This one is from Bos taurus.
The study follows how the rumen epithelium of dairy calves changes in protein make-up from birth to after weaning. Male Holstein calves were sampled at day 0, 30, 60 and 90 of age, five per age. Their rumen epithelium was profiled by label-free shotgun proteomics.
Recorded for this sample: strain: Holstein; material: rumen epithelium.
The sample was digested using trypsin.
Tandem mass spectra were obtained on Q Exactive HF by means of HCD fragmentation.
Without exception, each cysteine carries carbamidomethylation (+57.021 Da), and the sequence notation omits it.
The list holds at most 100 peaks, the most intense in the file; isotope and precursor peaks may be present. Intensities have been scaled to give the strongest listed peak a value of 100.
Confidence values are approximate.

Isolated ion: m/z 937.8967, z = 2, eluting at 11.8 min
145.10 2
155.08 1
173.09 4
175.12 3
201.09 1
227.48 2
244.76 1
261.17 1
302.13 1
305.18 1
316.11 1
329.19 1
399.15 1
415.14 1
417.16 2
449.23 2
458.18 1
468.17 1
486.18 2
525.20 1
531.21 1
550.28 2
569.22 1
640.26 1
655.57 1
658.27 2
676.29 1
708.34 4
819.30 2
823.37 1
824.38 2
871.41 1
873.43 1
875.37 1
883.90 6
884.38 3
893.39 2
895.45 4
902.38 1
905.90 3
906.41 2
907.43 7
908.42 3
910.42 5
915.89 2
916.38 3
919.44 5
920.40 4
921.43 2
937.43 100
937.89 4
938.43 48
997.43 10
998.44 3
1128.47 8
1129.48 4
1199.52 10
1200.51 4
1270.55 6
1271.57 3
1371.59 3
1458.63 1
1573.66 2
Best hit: TAEDSTAAMSSDSATGSSAK
Est. probability: 99%
Chemical formula: C71H119N21O36S
Calculated monoisotopic mass: 1873.7847 Da
Bond coverage: 14 of 19
Precursor neutral mass: 1873.779 Da
Ion assignments: y3 (305.18) | y5 (449.23) | y6 (550.28) | y8 (708.34) | y9 (823.37) | y10 (910.42) | y11 (997.43) | y12 (1128.47) | y13 (1199.52) | y14 (1270.55) | y15 (1371.59) | y16 (1458.63) | y17 (1573.66) | b2 (173.09) | b3 (302.13) | b4 (417.16) | b7 (676.29) | y10-NH3 (893.39) | b2-H2O (155.08) | b4-H2O (399.15) | b5-H2O (486.18) | b7-H2O (658.27) | a2 (145.10) | prec^2 (937.89) | internal AE (201.09) | y11+i (998.44) | y12+i (1129.48) | y13+i (1200.51)